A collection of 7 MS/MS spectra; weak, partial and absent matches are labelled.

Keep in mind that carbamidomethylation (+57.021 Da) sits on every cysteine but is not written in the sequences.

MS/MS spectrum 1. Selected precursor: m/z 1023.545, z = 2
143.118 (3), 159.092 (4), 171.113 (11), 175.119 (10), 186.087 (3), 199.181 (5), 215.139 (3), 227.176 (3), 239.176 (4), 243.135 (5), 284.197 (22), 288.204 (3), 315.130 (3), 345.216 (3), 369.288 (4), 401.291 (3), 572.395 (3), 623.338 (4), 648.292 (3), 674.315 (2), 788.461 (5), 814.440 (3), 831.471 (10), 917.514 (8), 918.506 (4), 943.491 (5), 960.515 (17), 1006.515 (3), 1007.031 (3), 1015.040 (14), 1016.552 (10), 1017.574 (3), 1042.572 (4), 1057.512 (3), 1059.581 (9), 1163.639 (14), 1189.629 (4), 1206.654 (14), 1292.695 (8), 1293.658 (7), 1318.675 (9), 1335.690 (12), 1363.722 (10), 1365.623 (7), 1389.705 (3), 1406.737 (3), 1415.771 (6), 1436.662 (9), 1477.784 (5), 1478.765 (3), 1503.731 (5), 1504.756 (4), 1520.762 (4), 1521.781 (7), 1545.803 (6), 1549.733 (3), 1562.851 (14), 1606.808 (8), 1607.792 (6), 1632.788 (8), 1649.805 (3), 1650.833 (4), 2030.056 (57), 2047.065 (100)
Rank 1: VALIENAEFVEGSDK(+43.01)LLR (very likely)
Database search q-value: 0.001
Fragment annotation:
143.118 3 a2
159.092 4 ?
171.113 11 b2
175.119 10 y1
186.087 3 ?
199.181 5 ?
215.139 3 ?
227.176 3 ?
239.176 4 ?
243.135 5 ?
284.197 22 b3
288.204 3 y2
315.130 3 internal-ENA
345.216 3 ?
369.288 4 ?
401.291 3 y3
572.395 3 y4
623.338 4 b6-17
648.292 3 ?
674.315 2 ?
788.461 5 ?
814.440 3 y7-17
831.471 10 y7
917.514 8 ?
918.506 4 ?
943.491 5 y8-17
960.515 17 y8
1006.515 3 ?
1007.031 3 ?
1015.040 14 precursor-17(2+)
1016.552 10 ?
1017.574 3 ?
1042.572 4 ?
1057.512 3 ?
1059.581 9 y9
1163.639 14 ?
1189.629 4 y10-17
1206.654 14 y10
1292.695 8 ?
1293.658 7 ?
1318.675 9 y11-17
1335.690 12 y11
1363.722 10 ?
1365.623 7 ?
1389.705 3 y12-17
1406.737 3 y12
1415.771 6 ?
1436.662 9 ?
1477.784 5 ?
1478.765 3 ?
1503.731 5 y13-17
1504.756 4 ?
1520.762 4 y13
1521.781 7 ?
1545.803 6 ?
1549.733 3 ?
1562.851 14 ?
1606.808 8 ?
1607.792 6 ?
1632.788 8 y14-17
1649.805 3 y14
1650.833 4 ?
2030.056 57 ?
2047.065 100 ?

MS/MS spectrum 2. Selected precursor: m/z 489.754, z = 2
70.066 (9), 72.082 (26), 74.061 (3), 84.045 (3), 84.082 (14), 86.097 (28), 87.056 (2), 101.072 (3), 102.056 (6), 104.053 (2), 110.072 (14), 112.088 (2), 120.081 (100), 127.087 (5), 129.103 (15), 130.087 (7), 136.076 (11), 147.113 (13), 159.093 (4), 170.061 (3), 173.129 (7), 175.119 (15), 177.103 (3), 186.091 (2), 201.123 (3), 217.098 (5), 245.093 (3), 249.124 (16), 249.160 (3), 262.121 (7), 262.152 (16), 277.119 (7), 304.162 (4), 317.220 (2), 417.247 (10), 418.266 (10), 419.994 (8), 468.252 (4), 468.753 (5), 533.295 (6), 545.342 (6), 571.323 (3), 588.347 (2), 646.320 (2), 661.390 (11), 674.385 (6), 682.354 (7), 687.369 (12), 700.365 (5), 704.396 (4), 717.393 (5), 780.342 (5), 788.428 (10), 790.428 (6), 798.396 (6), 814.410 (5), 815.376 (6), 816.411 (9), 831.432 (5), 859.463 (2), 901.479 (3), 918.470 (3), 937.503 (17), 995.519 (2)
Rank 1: FNEK(+43.01)LER (likely)
Fragment annotation:
70.066 9 ?
72.082 26 ?
74.061 3 ?
84.045 3 E-18 immonium
84.082 14 ?
86.097 28 L/I immonium
87.056 2 N immonium
101.072 3 ?
102.056 6 E immonium
104.053 2 ?
110.072 14 ?
112.088 2 R-17 immonium
120.081 100 F immonium
127.087 5 ?
129.103 15 ?
130.087 7 ?
136.076 11 ?
147.113 13 ?
159.093 4 ?
170.061 3 ?
173.129 7 ?
175.119 15 y1
177.103 3 ?
186.091 2 ?
201.123 3 ?
217.098 5 ?
245.093 3 b2-17
249.124 16 ?
249.160 3 ?
262.121 7 b2
262.152 16 ?
277.119 7 ?
304.162 4 y2
317.220 2 ?
417.247 10 y3
418.266 10 ?
419.994 8 ?
468.252 4 ?
468.753 5 ?
533.295 6 ?
545.342 6 ?
571.323 3 y4-17
588.347 2 y4
646.320 2 ?
661.390 11 ?
674.385 6 ?
682.354 7 ?
687.369 12 ?
700.365 5 y5-17
704.396 4 ?
717.393 5 y5
780.342 5 ?
788.428 10 ?
790.428 6 ?
798.396 6 ?
814.410 5 y6-17
815.376 6 ?
816.411 9 ?
831.432 5 y6
859.463 2 ?
901.479 3 ?
918.470 3 ?
937.503 17 ?
995.519 2 ?

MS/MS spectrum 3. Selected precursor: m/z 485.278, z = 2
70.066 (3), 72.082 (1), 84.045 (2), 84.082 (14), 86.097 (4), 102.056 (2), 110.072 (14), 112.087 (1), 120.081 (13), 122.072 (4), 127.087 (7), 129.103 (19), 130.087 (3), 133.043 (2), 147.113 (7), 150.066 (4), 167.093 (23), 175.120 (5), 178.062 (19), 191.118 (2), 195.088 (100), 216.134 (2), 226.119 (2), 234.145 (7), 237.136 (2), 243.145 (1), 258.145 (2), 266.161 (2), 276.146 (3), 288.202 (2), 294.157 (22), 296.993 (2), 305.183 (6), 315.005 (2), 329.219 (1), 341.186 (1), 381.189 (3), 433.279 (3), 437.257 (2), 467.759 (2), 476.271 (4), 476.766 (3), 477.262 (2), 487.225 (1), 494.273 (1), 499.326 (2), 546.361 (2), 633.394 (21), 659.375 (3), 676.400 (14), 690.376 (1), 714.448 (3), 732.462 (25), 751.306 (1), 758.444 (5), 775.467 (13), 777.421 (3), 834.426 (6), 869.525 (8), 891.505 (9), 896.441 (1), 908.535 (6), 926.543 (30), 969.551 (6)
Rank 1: GHVSIK(+43.01)ASK (very likely)
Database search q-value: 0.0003
Fragment annotation:
70.066 3 ?
72.082 1 V immonium
84.045 2 ?
84.082 14 K-17 immonium
86.097 4 L/I immonium
102.056 2 ?
110.072 14 H immonium
112.087 1 ?
120.081 13 ?
122.072 4 ?
127.087 7 ?
129.103 19 y1-18
130.087 3 y1-17
133.043 2 ?
147.113 7 y1
150.066 4 ?
167.093 23 a2
175.120 5 ?
178.062 19 ?
191.118 2 ?
195.088 100 b2
216.134 2 y2-18
226.119 2 ?
234.145 7 y2
237.136 2 internal-HV
243.145 1 internal-K(+43.01)A
258.145 2 ?
266.161 2 a3
276.146 3 b3-18
288.202 2 ?
294.157 22 b3
296.993 2 ?
305.183 6 y3
315.005 2 ?
329.219 1 ?
341.186 1 ?
381.189 3 b4
433.279 3 ?
437.257 2 ?
467.759 2 ?
476.271 4 precursor-18(2+)
476.766 3 precursor-17(2+)
477.262 2 ?
487.225 1 ?
494.273 1 b5
499.326 2 ?
546.361 2 ?
633.394 21 ?
659.375 3 y6-17
676.400 14 y6
690.376 1 ?
714.448 3 ?
732.462 25 ?
751.306 1 ?
758.444 5 y7-17
775.467 13 y7
777.421 3 ?
834.426 6 ?
869.525 8 ?
891.505 9 ?
896.441 1 ?
908.535 6 ?
926.543 30 ?
969.551 6 precursor

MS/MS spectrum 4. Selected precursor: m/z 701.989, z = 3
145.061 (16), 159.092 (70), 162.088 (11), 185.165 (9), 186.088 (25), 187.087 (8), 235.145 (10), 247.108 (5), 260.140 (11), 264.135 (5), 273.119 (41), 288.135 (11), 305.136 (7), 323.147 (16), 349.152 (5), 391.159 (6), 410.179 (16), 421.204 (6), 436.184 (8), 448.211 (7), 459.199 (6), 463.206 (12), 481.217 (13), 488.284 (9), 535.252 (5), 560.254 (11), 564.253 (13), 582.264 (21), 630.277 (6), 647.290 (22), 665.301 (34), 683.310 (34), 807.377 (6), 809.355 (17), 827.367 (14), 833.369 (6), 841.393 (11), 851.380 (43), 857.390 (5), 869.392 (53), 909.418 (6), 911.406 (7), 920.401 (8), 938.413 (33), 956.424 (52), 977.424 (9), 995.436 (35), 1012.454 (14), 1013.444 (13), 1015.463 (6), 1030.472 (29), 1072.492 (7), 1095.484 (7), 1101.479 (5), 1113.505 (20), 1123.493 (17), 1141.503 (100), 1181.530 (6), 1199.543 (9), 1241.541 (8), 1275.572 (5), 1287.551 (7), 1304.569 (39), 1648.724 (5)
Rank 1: VIDQGTGETMGDMTK(+43.01)HGQR (long shot)
Fragment annotation:
145.061 16 ?
159.092 70 ?
162.088 11 ?
185.165 9 a2
186.088 25 ?
187.087 8 ?
235.145 10 ?
247.108 5 ?
260.140 11 ?
264.135 5 ?
273.119 41 ?
288.135 11 ?
305.136 7 ?
323.147 16 ?
349.152 5 ?
391.159 6 ?
410.179 16 ?
421.204 6 ?
436.184 8 ?
448.211 7 ?
459.199 6 ?
463.206 12 ?
481.217 13 ?
488.284 9 ?
535.252 5 ?
560.254 11 ?
564.253 13 ?
582.264 21 ?
630.277 6 ?
647.290 22 ?
665.301 34 ?
683.310 34 ?
807.377 6 ?
809.355 17 ?
827.367 14 ?
833.369 6 ?
841.393 11 ?
851.380 43 ?
857.390 5 ?
869.392 53 ?
909.418 6 ?
911.406 7 ?
920.401 8 ?
938.413 33 ?
956.424 52 b18-18(2+)
977.424 9 ?
995.436 35 ?
1012.454 14 ?
1013.444 13 ?
1015.463 6 y8
1030.472 29 ?
1072.492 7 y9
1095.484 7 ?
1101.479 5 ?
1113.505 20 ?
1123.493 17 ?
1141.503 100 ?
1181.530 6 ?
1199.543 9 ?
1241.541 8 ?
1275.572 5 ?
1287.551 7 y11-17
1304.569 39 y11
1648.724 5 y15

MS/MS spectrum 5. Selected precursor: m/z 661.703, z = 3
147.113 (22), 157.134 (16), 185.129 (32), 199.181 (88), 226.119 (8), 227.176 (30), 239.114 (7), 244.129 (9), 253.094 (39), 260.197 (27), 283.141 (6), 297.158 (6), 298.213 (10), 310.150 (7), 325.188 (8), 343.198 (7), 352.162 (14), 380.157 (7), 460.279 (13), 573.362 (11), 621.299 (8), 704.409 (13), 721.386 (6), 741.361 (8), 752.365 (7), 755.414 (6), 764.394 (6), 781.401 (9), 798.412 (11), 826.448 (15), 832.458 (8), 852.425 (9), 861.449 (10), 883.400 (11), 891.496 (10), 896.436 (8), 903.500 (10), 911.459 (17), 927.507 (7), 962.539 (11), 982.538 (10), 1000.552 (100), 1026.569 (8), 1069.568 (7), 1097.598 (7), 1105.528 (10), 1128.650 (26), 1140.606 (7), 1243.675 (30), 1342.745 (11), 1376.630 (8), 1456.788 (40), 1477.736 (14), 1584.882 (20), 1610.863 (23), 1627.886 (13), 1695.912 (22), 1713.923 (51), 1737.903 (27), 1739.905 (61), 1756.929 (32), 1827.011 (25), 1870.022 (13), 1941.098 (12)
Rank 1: IIEK(+43.01)NVDKPAQMLAELK (very likely)
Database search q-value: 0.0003
Fragment annotation:
147.113 22 y1
157.134 16 internal-LA-28
185.129 32 internal-LA
199.181 88 a2
226.119 8 ?
227.176 30 b2
239.114 7 ?
244.129 9 internal-DK
253.094 39 ?
260.197 27 y2
283.141 6 ?
297.158 6 internal-PAQ
298.213 10 ?
310.150 7 ?
325.188 8 ?
343.198 7 internal-VDK
352.162 14 ?
380.157 7 ?
460.279 13 y4
573.362 11 y5
621.299 8 ?
704.409 13 y6
721.386 6 ?
741.361 8 ?
752.365 7 ?
755.414 6 ?
764.394 6 ?
781.401 9 ?
798.412 11 ?
826.448 15 ?
832.458 8 y7
852.425 9 ?
861.449 10 ?
883.400 11 ?
891.496 10 ?
896.436 8 ?
903.500 10 y8
911.459 17 ?
927.507 7 ?
962.539 11 ?
982.538 10 y9-18
1000.552 100 y9
1026.569 8 ?
1069.568 7 ?
1097.598 7 ?
1105.528 10 ?
1128.650 26 y10
1140.606 7 ?
1243.675 30 y11
1342.745 11 y12
1376.630 8 ?
1456.788 40 y13
1477.736 14 ?
1584.882 20 ?
1610.863 23 y14-17
1627.886 13 y14
1695.912 22 ?
1713.923 51 ?
1737.903 27 ?
1739.905 61 y15-17
1756.929 32 y15
1827.011 25 ?
1870.022 13 y16
1941.098 12 ?

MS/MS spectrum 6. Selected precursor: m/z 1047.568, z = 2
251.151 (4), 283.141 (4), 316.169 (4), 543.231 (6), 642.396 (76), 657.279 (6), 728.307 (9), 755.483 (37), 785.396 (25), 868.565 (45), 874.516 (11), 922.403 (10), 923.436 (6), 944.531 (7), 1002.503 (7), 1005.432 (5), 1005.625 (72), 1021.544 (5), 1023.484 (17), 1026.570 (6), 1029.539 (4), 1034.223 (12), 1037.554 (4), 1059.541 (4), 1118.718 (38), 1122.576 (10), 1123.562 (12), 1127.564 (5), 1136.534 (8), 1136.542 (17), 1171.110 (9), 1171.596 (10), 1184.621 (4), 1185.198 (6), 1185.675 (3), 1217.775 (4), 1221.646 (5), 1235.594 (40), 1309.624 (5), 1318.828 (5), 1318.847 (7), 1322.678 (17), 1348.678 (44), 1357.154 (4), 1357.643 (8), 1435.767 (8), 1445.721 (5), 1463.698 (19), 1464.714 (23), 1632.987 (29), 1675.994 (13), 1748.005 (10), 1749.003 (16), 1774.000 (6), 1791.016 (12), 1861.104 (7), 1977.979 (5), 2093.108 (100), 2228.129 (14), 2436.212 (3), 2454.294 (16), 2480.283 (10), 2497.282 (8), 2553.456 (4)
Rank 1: LMAIEVLTVVTHPSNPSQR picked at isotope +2 (likely)
Fragment annotation:
251.151 4 ?
283.141 4 ?
316.169 4 b3
543.231 6 ?
642.396 76 ?
657.279 6 ?
728.307 9 ?
755.483 37 ?
785.396 25 y7
868.565 45 ?
874.516 11 ?
922.403 10 ?
923.436 6 ?
944.531 7 ?
1002.503 7 ?
1005.432 5 ?
1005.625 72 ?
1021.544 5 ?
1023.484 17 y9
1026.570 6 ?
1029.539 4 ?
1034.223 12 ?
1037.554 4 precursor-18(2+)
1059.541 4 ?
1118.718 38 ?
1122.576 10 y10
1123.562 12 ?
1127.564 5 ?
1136.534 8 ?
1136.542 17 ?
1171.110 9 ?
1171.596 10 ?
1184.621 4 ?
1185.198 6 ?
1185.675 3 ?
1217.775 4 ?
1221.646 5 y11
1235.594 40 ?
1309.624 5 ?
1318.828 5 ?
1318.847 7 ?
1322.678 17 y12
1348.678 44 ?
1357.154 4 ?
1357.643 8 ?
1435.767 8 y13
1445.721 5 ?
1463.698 19 ?
1464.714 23 ?
1632.987 29 ?
1675.994 13 ?
1748.005 10 ?
1749.003 16 ?
1774.000 6 ?
1791.016 12 ?
1861.104 7 ?
1977.979 5 ?
2093.108 100 ?
2228.129 14 ?
2436.212 3 ?
2454.294 16 ?
2480.283 10 ?
2497.282 8 ?
2553.456 4 ?

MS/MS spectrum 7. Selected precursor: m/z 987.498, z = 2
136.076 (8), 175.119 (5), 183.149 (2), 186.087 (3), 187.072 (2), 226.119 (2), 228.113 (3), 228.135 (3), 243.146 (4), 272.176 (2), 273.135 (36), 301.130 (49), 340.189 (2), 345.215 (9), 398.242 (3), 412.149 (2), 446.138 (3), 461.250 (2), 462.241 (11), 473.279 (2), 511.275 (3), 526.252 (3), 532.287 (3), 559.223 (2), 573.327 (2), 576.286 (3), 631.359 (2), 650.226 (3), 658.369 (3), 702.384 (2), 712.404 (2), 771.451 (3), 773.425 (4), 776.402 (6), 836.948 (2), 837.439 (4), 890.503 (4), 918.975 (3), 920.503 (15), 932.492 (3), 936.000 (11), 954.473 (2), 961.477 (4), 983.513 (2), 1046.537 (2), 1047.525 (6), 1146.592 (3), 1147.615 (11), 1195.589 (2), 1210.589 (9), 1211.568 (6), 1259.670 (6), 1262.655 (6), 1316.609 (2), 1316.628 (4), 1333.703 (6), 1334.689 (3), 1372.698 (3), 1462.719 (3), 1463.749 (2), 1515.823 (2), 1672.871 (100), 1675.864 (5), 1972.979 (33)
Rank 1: HYPLEADNIFAAVAATNR picked at isotope +1 (near certain)
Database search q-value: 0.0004
Fragment annotation:
136.076 8 Y immonium
175.119 5 y1
183.149 2 ?
186.087 3 ?
187.072 2 internal-AD
226.119 2 ?
228.113 3 ?
228.135 3 internal-NI
243.146 4 ?
272.176 2 ?
273.135 36 a2
301.130 49 b2
340.189 2 internal-PLE
345.215 9 ?
398.242 3 ?
412.149 2 ?
446.138 3 ?
461.250 2 y4
462.241 11 ?
473.279 2 ?
511.275 3 b4
526.252 3 internal-PLEAD
532.287 3 y5
559.223 2 ?
573.327 2 ?
576.286 3 ?
631.359 2 y6
650.226 3 ?
658.369 3 ?
702.384 2 y7
712.404 2 ?
771.451 3 ?
773.425 4 y8
776.402 6 ?
836.948 2 y16(2+)
837.439 4 ?
890.503 4 ?
918.975 3 ?
920.503 15 y9
932.492 3 ?
936.000 11 ?
954.473 2 ?
961.477 4 ?
983.513 2 ?
1046.537 2 ?
1047.525 6 ?
1146.592 3 ?
1147.615 11 y11
1195.589 2 ?
1210.589 9 ?
1211.568 6 ?
1259.670 6 ?
1262.655 6 y12
1316.609 2 ?
1316.628 4 ?
1333.703 6 y13
1334.689 3 ?
1372.698 3 ?
1462.719 3 y14
1463.749 2 ?
1515.823 2 ?
1672.871 100 y16
1675.864 5 ?
1972.979 33 ?

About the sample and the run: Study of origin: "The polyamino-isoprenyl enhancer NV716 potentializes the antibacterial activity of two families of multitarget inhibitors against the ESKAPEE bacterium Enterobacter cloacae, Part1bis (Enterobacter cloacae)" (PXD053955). Sampled organism(s): Enterobacter cloacae. Proteins were proteolysed with trypsin. Instrument used: Q Exactive Plus. The peak lists were processed by MaxQuant, which moves fragments of known charge to their 1+ m/z.